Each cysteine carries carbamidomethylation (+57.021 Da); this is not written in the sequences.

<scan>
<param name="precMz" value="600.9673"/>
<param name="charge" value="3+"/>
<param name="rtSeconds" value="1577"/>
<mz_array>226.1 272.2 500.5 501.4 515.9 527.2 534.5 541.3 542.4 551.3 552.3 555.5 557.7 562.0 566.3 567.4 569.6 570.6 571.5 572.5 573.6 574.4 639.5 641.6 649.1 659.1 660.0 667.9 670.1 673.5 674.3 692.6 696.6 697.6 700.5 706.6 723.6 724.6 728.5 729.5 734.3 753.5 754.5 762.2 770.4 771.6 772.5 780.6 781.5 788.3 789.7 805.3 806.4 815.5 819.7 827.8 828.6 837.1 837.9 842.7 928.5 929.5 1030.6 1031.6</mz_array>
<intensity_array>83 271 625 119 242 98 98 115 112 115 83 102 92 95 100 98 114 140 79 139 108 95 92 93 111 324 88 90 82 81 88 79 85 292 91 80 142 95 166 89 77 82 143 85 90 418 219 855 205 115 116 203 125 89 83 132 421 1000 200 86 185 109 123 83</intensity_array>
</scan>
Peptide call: KLNESQAPKADNN[-17.0265]FNK (40%); KLNESQAPKADN[-17.0265]NFNK (20%); KLNESQAPKADNNFN[-17.0265]K (10%)
The peaks do not settle the modification site.
Explained peaks (best match): 837.1 y15^2; 780.6 y14^2; 771.6 b7; 659.1 y12^2; 697.6 b13^2; 515.9 y9^2; 772.5 b7+i; 805.3 y7; 754.5 b7-17; 723.6 y13^2; 572.5 b5; 806.4 y7+i; 1030.6 y9; 551.3 y10^2; 649.1 b12^2; 534.5 b10^2; 700.5 b6; 1031.6 y9+i; 753.5 b7-18; 734.3 y6

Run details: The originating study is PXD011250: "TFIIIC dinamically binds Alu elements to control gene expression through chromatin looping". Sample origin: Homo sapiens. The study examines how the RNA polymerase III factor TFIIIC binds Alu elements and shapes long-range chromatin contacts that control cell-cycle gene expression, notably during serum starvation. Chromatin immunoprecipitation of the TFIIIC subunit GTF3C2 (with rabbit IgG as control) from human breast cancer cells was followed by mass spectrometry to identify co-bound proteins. Experimental condition: extract: chromatin immunoprecipitation, on-bead tryptic digest. The proteins underwent trypsin digestion. Instrument: LTQ Orbitrap Velos, CID. Fragment m/z values are accurate only to about 0.5.